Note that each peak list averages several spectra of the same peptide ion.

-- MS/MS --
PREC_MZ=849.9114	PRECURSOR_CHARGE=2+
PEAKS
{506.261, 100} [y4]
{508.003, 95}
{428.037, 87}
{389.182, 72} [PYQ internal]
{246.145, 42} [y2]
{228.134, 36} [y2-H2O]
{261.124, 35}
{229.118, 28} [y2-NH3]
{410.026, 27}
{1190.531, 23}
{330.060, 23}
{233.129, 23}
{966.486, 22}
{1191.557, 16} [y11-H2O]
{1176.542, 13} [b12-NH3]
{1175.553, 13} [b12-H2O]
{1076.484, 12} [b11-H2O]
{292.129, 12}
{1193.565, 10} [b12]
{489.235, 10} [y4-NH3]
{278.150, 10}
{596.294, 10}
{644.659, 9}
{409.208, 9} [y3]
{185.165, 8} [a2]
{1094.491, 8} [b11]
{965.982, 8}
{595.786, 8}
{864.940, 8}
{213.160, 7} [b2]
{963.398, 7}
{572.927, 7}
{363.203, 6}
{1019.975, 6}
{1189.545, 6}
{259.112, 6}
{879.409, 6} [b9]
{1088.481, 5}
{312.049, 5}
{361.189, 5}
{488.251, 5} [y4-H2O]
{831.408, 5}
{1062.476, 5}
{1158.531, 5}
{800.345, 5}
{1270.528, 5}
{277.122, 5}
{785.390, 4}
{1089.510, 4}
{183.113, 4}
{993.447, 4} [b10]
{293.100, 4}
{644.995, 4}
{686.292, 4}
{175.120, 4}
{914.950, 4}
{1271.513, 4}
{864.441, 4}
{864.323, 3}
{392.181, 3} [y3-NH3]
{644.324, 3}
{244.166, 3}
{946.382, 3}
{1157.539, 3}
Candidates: {"IVGGYTC(cam)GANTVPYQV": "fairly high"}
PTMs: carbamidomethylation on C7; Calculated mass: 1697.8083 Da; Stretches of unproven order: I1-V2, G3-A9, Q15-V16

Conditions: The specimen is from Escherichia coli. The experiment used HCD for fragmentation.